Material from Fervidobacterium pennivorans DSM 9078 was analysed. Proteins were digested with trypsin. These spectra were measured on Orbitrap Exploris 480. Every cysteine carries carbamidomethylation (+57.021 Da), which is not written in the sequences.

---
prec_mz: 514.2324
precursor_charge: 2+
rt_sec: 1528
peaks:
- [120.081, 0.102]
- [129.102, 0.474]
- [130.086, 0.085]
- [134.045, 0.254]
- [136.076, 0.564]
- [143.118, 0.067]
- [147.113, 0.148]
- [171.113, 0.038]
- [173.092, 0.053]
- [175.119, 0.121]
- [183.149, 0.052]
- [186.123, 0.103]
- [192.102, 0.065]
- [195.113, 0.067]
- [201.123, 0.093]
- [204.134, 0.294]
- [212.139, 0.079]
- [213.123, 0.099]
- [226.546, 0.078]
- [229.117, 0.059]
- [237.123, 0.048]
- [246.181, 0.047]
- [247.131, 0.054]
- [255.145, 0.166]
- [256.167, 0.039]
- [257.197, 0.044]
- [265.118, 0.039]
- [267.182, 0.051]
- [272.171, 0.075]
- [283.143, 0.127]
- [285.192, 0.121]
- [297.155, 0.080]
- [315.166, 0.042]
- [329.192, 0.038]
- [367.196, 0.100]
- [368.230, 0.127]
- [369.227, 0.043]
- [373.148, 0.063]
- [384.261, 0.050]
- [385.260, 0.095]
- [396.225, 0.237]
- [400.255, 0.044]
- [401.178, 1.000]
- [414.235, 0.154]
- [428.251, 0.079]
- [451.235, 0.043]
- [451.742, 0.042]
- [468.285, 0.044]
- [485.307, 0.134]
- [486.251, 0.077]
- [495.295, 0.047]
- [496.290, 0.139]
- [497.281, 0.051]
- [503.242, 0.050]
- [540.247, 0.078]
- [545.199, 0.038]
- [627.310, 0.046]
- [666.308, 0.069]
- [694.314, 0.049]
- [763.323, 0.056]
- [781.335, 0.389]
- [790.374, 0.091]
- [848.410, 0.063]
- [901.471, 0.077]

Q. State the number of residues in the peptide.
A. The peptide has 9 residues.

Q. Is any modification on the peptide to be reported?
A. Modifications to report: none.

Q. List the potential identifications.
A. KTESGYDLD - firm, 98%

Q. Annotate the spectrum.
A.
136.08: imm. Y
781.34: b7
134.05: y1
213.12: b2-NH3
212.14: b2-H2O
666.31: b6
229.12: y2-H2O
763.32: b7-H2O
247.13: y2
503.24: b5

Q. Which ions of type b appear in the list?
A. b5, b6 and b7.

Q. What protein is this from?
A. Probable glycine dehydrogenase (decarboxylating) subunit 2 (gcvPB, H9UCE6), residues 297 to 305.